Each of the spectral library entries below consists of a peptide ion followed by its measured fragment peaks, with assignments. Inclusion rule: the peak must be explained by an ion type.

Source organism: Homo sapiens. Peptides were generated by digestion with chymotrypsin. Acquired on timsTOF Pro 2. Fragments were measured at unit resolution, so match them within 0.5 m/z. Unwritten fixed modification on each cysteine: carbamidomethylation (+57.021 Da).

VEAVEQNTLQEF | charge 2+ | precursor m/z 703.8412
m/z 277.15, y 100, ann y2-H2O
m/z 295.16, y 17, ann y2
m/z 300.19, y 15, ann b3
m/z 371.26, y 24, ann a4
m/z 399.25, y 28, ann b4
m/z 405.21, y 40, ann y3-H2O
m/z 406.19, y 41, ann y3-NH3
m/z 423.22, y 74, ann y3
m/z 528.29, y 42, ann b5
m/z 536.29, y 30, ann y4
m/z 656.34, y 53, ann b6
m/z 770.38, y 46, ann b7
m/z 853.41, y 42, ann b8-H2O
m/z 871.41, y 15, ann b8
m/z 879.43, y 18, ann y7
m/z 966.48, y 25, ann b9-H2O
m/z 984.48, y 29, ann b9
m/z 1112.54, y 26, ann b10
m/z 1113.55, y 15, ann b10 isotope
P(correct): 0.99